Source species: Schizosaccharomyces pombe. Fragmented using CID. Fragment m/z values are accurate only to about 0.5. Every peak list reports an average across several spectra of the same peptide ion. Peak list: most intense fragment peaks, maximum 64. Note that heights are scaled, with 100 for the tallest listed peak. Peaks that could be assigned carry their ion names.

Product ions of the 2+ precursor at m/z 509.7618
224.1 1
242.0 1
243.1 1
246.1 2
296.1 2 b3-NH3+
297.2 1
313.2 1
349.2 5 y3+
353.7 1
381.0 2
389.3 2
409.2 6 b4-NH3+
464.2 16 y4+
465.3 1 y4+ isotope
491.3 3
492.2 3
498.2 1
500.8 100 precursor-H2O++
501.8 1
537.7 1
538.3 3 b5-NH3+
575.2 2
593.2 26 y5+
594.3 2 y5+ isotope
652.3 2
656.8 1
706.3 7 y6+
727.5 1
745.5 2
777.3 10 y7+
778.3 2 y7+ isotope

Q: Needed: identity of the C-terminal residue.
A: It is arginine (R).

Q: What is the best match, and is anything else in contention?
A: QLALEDSSR
Chance of being right: 99%
Next best: none

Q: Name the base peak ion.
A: m/z 500.8 corresponds to precursor-H2O++, i.e. the whole peptide after loss of water.